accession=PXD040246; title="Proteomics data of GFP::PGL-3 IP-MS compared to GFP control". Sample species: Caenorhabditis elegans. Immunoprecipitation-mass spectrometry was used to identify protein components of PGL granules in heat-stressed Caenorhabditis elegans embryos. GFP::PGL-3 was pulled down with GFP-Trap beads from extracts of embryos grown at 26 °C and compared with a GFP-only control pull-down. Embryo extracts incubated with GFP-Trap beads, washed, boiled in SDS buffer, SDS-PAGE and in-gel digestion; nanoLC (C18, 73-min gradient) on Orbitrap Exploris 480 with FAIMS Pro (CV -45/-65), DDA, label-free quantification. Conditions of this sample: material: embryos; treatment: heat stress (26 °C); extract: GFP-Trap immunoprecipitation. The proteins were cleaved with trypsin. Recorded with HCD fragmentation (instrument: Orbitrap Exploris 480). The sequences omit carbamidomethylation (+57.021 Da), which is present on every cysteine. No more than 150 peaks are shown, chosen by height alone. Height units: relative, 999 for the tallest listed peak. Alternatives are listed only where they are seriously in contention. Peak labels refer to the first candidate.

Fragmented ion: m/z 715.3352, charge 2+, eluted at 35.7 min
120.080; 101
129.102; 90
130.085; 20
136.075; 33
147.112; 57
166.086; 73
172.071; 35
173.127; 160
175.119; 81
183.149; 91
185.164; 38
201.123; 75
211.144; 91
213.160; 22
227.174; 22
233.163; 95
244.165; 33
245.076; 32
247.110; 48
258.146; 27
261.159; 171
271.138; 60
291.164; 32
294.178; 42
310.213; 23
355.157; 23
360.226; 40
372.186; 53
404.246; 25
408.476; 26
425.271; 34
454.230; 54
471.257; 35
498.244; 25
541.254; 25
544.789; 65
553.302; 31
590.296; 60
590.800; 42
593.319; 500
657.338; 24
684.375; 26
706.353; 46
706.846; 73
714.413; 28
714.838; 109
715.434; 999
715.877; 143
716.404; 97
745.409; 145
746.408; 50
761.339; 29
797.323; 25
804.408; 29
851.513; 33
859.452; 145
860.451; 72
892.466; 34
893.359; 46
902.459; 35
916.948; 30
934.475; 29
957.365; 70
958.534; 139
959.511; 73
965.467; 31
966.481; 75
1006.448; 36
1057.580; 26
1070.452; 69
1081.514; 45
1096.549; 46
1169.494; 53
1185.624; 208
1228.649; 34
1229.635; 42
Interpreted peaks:
| m/z | ion |
|---|---|
| 147.112 | y1 +K |
| 797.323 | y6 |
| 957.365 | y7 +C |
| 1070.452 | y8 +I |
| 1169.494 | y9 +V |
| 261.159 | b2 +FL |
| 360.226 | b3 +V |
| 129.102 | y1-H2O |
| 130.085 | y1-NH3 |
| 258.146 | y2-NH3 |
| 372.186 | y3-NH3 |
| 893.359 | y7-CH4SO |
| 233.163 | a2 |
| 120.080 | imm F |
Candidates, best first:
1. FLVICTM[+15.9949]CNQK (99%)
Modified residues: oxidation on M7 | Calculated mass: 1428.6564 Da | Precursor error: -0.4 ppm | Share of listed intensity explained: 16% | Backbone bonds with an ion: 5 of 10 | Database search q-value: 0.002 | Protein: DRBM domain-containing protein (rde-4, G5EBF5) | Residues: 199-209 | Organism: Caenorhabditis elegans | Neutral mass: 1428.656 Da | Stretches of unproven order: F1-L2, T6-Q10